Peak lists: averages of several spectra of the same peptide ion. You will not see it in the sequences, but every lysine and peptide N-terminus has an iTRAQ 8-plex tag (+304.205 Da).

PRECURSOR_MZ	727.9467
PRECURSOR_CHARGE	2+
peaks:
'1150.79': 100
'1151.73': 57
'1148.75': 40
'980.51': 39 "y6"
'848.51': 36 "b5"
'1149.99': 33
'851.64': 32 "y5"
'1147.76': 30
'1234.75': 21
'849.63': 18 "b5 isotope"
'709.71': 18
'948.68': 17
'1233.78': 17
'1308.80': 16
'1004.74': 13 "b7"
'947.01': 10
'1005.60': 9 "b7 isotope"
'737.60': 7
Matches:
  GLEMLVGK (prob. 98%)
Elemental formula: C51[13C]14H115N15[15N]2O17S; Matched intensity: 29%; Residues the ladder does not order: G1-L2, M4-L5, V6-G7

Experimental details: Sample: Arabidopsis thaliana. MS2 fragmentation method: CID. The fragment scans are low resolution (about ±0.5 m/z).